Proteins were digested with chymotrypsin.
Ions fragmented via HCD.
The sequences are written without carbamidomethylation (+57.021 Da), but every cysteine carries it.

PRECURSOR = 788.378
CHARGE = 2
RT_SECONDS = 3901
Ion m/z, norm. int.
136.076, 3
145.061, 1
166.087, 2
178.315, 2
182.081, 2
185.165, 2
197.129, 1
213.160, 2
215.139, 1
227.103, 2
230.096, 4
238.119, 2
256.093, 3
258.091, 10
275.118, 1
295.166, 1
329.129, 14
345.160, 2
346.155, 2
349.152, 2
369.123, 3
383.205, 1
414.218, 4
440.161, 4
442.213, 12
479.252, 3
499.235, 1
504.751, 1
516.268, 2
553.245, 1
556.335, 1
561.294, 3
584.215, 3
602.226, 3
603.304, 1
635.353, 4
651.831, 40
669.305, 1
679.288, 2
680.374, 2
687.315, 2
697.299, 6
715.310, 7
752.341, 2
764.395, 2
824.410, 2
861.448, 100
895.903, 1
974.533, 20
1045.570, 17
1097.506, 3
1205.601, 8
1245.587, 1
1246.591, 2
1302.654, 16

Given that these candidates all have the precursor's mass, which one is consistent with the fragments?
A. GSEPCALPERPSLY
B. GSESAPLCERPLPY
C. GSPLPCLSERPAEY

Answer: A (GSEPCALPERPSLY). Looking at matched b and y ions, we get 16 for A, 4 for B and 2 for C.

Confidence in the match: 99%
Interpreted peaks: 182.08: y1, 295.17: y2, 479.25: y4, 635.35: y5, 764.40: y6, 861.45: y7, 974.53: y8, 1045.57: y9, 1205.60: y10, 603.30: y10^2, 1302.65: y11, 651.83: y11^2, 145.06: b2, 602.23: b6, 715.31: b7, 1097.51: b10, 256.09: b3-H2O, 584.22: b6-H2O, 697.30: b7-H2O, 687.32: a7, 227.10: internal-EP, 230.10: internal-PC-CO, 258.09: internal-PC, 329.13: internal-PCA, 345.16: internal-CAL, 383.21: internal-PER, 442.21: internal-PCAL, 680.37: internal-PERPSL, 136.08: immonium Y